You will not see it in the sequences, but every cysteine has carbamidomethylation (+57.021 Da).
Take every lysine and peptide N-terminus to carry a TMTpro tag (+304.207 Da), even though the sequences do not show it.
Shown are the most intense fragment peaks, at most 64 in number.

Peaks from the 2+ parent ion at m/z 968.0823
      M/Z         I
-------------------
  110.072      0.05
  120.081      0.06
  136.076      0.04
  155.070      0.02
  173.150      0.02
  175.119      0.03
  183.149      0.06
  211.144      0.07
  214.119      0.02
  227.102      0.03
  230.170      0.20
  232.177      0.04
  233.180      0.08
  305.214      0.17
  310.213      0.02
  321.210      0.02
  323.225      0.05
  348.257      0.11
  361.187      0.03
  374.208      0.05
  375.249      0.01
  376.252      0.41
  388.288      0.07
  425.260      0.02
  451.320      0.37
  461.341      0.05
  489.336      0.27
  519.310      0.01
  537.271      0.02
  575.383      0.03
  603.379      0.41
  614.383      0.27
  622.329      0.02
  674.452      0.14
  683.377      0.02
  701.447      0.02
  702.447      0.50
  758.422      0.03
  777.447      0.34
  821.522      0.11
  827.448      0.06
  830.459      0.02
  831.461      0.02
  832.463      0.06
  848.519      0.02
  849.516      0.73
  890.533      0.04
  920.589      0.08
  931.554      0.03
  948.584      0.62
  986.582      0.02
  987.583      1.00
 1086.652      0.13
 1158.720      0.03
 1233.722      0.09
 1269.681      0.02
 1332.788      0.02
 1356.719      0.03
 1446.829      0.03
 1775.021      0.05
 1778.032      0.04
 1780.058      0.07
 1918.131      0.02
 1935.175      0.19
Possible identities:
1. AINVFVPIYYK | secure, 99%
Calculated monoisotopic mass: 1934.1527 Da
Precursor error: -1.3 ppm
Cleavages seen: 10 of 10
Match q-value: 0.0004
Source protein: ATP-binding cassette sub-family B member 6 (ABCB6, A0A9F2N4U0)
Taxon: Python bivittatus
Observed mass: 1934.150 Da
Stretches of unproven order: none
Ion assignments:
120.081 immonium F
136.076 immonium Y
183.149 int(PI-CO)
211.144 int(PI)
214.119 int(NV)
305.214 whole tag
310.213 int(VPI)
348.257 a1
361.187 int(NVF)
374.208 int(PIY)
376.252 b1
451.320 y1
461.341 a2
489.336 b2
537.271 int(PIYY)
575.383 a3
603.379 b3
614.383 y2
674.452 a4
702.447 b4
777.447 y3
821.522 a5
849.516 b5
890.533 y4
920.589 a6
931.554 b6-NH3
948.584 b6
987.583 y5
1086.652 y6
1158.720 b8
1233.722 y7
1332.788 y8
1446.829 y9

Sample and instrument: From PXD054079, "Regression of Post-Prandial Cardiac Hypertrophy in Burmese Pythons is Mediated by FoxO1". Origin (species): Python bivittatus. Experimental condition: material: heart ventricle tissue; mixed: pooled feeding timepoints (TMT multiplex). The sample was digested using trypsin. Measured on Q Exactive HF-X. Fragments with a clear isotope pattern were recalculated as singly charged ions.